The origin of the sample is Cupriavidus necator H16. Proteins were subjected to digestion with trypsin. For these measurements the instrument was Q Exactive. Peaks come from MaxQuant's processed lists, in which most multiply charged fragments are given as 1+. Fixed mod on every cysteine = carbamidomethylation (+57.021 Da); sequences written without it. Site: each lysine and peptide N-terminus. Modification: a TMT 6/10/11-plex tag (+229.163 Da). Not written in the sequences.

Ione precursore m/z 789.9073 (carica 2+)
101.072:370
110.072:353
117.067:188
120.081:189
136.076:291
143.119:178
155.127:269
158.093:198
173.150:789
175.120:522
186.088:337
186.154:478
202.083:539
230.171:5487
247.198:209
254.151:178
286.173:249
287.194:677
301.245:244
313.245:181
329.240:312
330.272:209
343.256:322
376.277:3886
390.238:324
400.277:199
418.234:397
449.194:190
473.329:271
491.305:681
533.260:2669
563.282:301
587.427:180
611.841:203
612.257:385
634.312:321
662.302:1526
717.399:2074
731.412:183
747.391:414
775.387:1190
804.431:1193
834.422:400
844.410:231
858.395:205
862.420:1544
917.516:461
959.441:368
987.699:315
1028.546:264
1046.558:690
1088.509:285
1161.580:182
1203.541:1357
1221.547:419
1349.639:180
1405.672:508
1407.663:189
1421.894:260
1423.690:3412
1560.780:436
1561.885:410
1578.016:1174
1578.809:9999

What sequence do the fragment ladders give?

Charge 2+ and m/z 789.9073 put the neutral mass of the precursor at 1577.800 Da.

Stepping through the y ions from the C-terminus, beginning from water plus a proton (19.018):
y1 376.277: +357.259 = K(+229.16)
y2 491.305: +115.028 = D
y4 717.399: +226.094 = possibly E + P (order not shown)
y5 804.431: +87.032 = S
y6 917.516: +113.085 = L/I
y7 1046.558: +129.042 = E
y8 1161.580: +115.022 = D
Between the last y ion and the whole peptide (MH+): 417.23 = possibly G + M, or S + T, after taking off the terminal +229.16 (order not shown)

Reading the b ions from the N-terminus, with a proton (1.007) as the start:
b1 287.194: +286.187 = G with the terminal +229.16
b2 418.234: +131.040 = M
b3 533.260: +115.026 = D
b4 662.302: +129.042 = E
b5 775.387: +113.085 = L/I
b6 862.420: +87.033 = S
b8 1088.509: +226.089 = possibly E + P (order not shown)
b9 1203.541: +115.032 = D
End of the b ladder to MH+ - H2O: 357.26 = K(+229.16)

Result: GMDELS<226.089>DK, incomplete where a mass is shown. Each L may be isoleucine.

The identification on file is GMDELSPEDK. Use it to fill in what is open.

- PE: calculated 226.095, observed 226.089
Whole peptide: calculated 1577.801 Da, measured 1577.800.

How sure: 99%
Annotation:
y1 376.277
y2 491.305
y4 717.399
y5 804.431
y6 917.516
y7 1046.558
y8 1161.580
b1 287.194
b2 418.234
b3 533.260
b4 662.302
b5 775.387
b6 862.420
b8 1088.509
b9 1203.541
y7-H2O 1028.546
b6-H2O 844.410
a2 390.238
a4 634.312
a5 747.391
a6 834.422
prec 1578.809
cleaved tag 230.171